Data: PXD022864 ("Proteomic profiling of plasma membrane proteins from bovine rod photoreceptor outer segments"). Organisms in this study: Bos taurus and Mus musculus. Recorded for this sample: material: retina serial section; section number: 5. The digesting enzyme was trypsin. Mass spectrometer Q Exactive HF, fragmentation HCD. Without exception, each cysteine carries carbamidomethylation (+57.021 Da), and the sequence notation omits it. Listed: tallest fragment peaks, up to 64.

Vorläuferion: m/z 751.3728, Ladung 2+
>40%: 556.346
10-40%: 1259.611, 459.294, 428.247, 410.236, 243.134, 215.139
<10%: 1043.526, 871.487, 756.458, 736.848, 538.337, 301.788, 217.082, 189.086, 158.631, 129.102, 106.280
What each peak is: y5 (556.346) | a2 (215.139) | b2 (243.134) | y4 (459.294) | internal-PPSK (410.236) | y12 (1259.611) | y10 (1043.526) | internal-ES (217.082) | y5-H2O (538.337) | y7 (756.458) | internal-ES-CO (189.086) | y1-H2O (129.102) | y8 (871.487)
Putative peptide: LESEDGDSIPPSKK
Conf.: fairly high, 90%
Competing matches: -
PTMs: none | Calculated mass: 1500.7308 Da | Intensity explained: 87% | Bond coverage: 6 of 13 | Taxon: Mus musculus | Neutral mass: 1500.731 Da | Residues whose order the peaks leave open: L1-E2, S3-E4, D5-G6, S8-I9, P11-K14